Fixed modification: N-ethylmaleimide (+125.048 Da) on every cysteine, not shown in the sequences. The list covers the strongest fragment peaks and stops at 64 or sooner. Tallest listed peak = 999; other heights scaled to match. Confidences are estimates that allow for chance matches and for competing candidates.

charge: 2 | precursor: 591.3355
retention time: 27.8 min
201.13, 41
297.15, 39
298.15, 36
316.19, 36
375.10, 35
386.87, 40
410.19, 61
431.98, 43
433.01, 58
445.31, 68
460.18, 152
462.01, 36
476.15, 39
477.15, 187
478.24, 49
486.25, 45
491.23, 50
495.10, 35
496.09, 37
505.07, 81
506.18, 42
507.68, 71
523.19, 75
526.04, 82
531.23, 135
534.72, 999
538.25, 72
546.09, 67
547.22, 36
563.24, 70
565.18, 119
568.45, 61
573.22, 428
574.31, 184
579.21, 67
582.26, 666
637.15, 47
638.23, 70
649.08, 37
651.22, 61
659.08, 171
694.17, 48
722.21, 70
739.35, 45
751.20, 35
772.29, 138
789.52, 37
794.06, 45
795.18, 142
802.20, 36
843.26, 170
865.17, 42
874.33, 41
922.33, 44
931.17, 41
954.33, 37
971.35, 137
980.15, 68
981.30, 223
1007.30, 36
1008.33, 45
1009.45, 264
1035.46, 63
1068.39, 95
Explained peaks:
460.18 → y4
531.23 → y5
659.08 → y6
772.29 → y7
843.26 → y8
971.35 → y9
1068.39 → y10
534.72 → y10++
410.19 → b4
523.19 → b5
651.22 → b6
722.21 → b7
1007.30 → b10
954.33 → y9-NH3
477.15 → y9-H2O++
505.07 → b5-H2O
582.26 → prec-H2O++
Top candidate: IPQALQAGVER
Match confidence: very high
Other candidates: none in contention
PTMs: none
Formula: C51H88N16O16
Mass error: +0.0 ppm
Explained intensity: 49%
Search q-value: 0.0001
Observed mass: 1180.656 Da
Residues whose order the peaks leave open: G8-E10

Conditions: Proteolysis: trypsin. Acquired on Orbitrap Fusion Lumos with CID. MS2 resolution: low (0.5 m/z tolerance).